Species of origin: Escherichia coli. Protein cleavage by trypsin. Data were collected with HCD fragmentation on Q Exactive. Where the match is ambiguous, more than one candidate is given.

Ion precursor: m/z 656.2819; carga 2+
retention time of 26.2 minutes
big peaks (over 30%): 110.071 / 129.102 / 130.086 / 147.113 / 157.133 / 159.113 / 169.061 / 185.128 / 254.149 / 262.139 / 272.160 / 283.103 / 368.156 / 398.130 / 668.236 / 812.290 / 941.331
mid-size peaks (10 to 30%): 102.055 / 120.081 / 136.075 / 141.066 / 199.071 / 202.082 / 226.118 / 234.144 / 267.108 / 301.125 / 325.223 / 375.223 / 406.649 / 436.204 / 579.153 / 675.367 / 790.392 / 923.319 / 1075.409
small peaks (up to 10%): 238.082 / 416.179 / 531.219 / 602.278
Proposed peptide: ALSVPC[+305.0682]SDSK
Conf.: probable, 85%
Close rivals: none of these - outside chance, 15%
Protein match: Chaperonin GroEL (groEL, P0A6F7) | Position in protein: 133-142 | Taxon: Escherichia coli | Order taken from the database: A1-L2, P5-C6, S7-D8
Ion assignments:
147.113	y1
234.144	y2
436.204	y4
941.331	y6
185.128	b2
272.160	b3
129.102	y1-H2O
130.086	y1-NH3
923.319	y6-H2O
254.149	b3-H2O
157.133	a2